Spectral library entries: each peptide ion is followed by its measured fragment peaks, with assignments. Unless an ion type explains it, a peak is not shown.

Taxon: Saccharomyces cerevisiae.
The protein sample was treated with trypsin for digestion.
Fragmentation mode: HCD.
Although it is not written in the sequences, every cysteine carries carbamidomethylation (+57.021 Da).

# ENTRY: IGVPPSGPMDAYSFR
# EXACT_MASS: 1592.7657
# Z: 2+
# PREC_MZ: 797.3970
m/z: 120.082; Int: 8.4 [imm F]
m/z: 136.077; Int: 5.1 [imm Y]
m/z: 171.114; Int: 2.3 [b2]
m/z: 175.120; Int: 2.4 [y1]
m/z: 270.184; Int: 1.3 [b3]
m/z: 614.283; Int: 12.6 [y11 2+]
m/z: 643.326; Int: 3.8 [y5]
m/z: 653.805; Int: 2.0 [y12-H2O 2+]
m/z: 662.810; Int: 100.0 [y12 2+]
m/z: 986.449; Int: 2.6 [y8]
m/z: 1025.458; Int: 2.7 [y9-H2O]
m/z: 1043.472; Int: 3.2 [y9]
m/z: 1130.503; Int: 3.7 [y10]
m/z: 1227.558; Int: 9.8 [y11]
m/z: 1324.611; Int: 5.7 [y12]
Conf.: 99%

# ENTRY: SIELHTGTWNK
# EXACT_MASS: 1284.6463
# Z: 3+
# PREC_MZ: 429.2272
m/z: 110.072; Int: 19.4 [imm H]
m/z: 129.103; Int: 23.8 [y1-H2O]
m/z: 130.087; Int: 7.3 [y1-NH3]
m/z: 147.114; Int: 10.5 [y1]
m/z: 159.093; Int: 9.4 [imm W]
m/z: 173.130; Int: 100.0 [a2]
m/z: 201.126; Int: 7.1 [b2]
m/z: 215.141; Int: 11.1 [int(IE-CO)]
m/z: 239.117; Int: 4.5 [int(HT)]
m/z: 243.137; Int: 3.1 [int(IE)]
m/z: 244.132; Int: 3.8 [y2-NH3]
m/z: 251.153; Int: 4.9 [int(LH)]
m/z: 261.159; Int: 9.7 [y2]
m/z: 362.187; Int: 7.4 [int(ELH-H2O)]
m/z: 380.198; Int: 9.6 [int(ELH)]
m/z: 413.209; Int: 10.7 [y7-H2O 2+]
m/z: 422.214; Int: 13.0 [y7 2+]
m/z: 447.240; Int: 3.1 [y3]
m/z: 534.274; Int: 6.1 [y9-H2O 2+]
m/z: 543.279; Int: 2.9 [y9 2+]
m/z: 605.311; Int: 6.5 [y5]
m/z: 706.360; Int: 11.2 [y6]
m/z: 843.419; Int: 3.7 [y7]
Conf.: 99%

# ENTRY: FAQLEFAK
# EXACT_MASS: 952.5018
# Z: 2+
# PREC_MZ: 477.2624
m/z: 84.045; Int: 26.6 [imm E-H2O]
m/z: 84.081; Int: 20.3 [imm K-NH3]
m/z: 86.097; Int: 63.9 [imm L/I]
m/z: 101.072; Int: 12.7 [imm Q]
m/z: 102.056; Int: 36.5 [imm E]
m/z: 120.082; Int: 100.0 [imm F]
m/z: 129.103; Int: 19.8 [y1-H2O]
m/z: 130.087; Int: 9.3 [y1-NH3]
m/z: 147.114; Int: 22.8 [y1]
m/z: 191.120; Int: 30.9 [a2]
m/z: 218.152; Int: 7.9 [y2]
m/z: 219.115; Int: 11.0 [b2]
m/z: 365.223; Int: 13.5 [y3]
m/z: 494.266; Int: 8.3 [y4]
m/z: 607.352; Int: 14.8 [y5]
m/z: 718.386; Int: 11.1 [y6-NH3]
m/z: 735.411; Int: 14.6 [y6]
m/z: 806.449; Int: 15.2 [y7]
Conf.: 99%